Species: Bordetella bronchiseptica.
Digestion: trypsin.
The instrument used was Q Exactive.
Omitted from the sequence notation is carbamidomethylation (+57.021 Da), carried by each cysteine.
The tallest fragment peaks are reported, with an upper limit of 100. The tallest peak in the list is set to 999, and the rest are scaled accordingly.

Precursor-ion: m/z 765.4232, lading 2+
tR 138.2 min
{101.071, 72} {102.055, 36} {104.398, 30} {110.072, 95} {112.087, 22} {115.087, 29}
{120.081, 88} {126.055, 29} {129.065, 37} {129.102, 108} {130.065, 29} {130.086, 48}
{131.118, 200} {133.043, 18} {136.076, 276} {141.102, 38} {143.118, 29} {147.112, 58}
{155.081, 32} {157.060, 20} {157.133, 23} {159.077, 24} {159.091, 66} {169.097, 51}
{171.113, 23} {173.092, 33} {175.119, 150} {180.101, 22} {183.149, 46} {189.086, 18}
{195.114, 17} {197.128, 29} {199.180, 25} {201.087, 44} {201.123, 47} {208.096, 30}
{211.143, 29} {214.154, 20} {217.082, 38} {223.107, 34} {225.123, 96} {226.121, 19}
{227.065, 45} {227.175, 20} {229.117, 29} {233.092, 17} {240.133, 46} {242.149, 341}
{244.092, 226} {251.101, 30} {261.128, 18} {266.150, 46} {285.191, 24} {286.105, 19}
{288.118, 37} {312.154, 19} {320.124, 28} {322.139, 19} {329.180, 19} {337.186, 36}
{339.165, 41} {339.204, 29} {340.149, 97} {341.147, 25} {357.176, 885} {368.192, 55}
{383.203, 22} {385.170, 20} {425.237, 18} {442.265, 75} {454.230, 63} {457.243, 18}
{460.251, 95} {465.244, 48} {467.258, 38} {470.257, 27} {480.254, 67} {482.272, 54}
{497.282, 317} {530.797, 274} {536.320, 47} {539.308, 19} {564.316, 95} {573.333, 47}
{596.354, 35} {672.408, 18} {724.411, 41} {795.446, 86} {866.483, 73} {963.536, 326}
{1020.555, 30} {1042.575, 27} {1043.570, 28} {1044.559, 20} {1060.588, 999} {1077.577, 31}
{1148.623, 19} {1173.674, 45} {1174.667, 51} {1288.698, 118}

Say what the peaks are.
- y1+, 175.119
- y5+, 497.282
- y6+, 596.354
- y7+, 724.411
- y8+, 795.446
- y9+, 866.483
- y10+, 963.536
- y10++, 482.272
- y11+, 1060.588
- y11++, 530.797
- y12+, 1173.674
- y13+, 1288.698
- b2+, 242.149
- b3+, 357.176
- b4+, 470.257
- y4-NH3+, 383.203
- y5-NH3+, 480.254
- y11-NH3+, 1043.570
- b2-NH3+, 225.123
- b3-H2O+, 339.165
- b3-NH3+, 340.149
- a2+, 214.154
- a3+, 329.180
- a4+, 442.265
- int PA-CO, 141.102
- int PG, 155.081
- int PA, 169.097
- int LP-CO, 183.149
- int PP, 195.114
- int VP, 197.128
- int DL-CO, 201.123
- int LP, 211.143
- int DL, 229.117
- int PAA, 240.133
- int QD, 244.092
- int PPA, 266.150
- int PPAA, 337.186
- int PAAQ, 368.192
- int QDLP, 454.230
- int PPAAQ, 465.244
- int PAAQV, 467.258
- int PPAAQV, 564.316
- imm(Q), 101.071
- imm(R-NH3), 112.087

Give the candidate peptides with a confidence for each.
LQDLPPAAQVPGPAR
Match confidence: 99%
Probably co-isolated: YSSEALGDYCAGPNHVLPTSR [z=3] - b2+ 251.101, y4+ 460.251, y5+ 573.333, y9+ 1020.555, y10+ 1077.577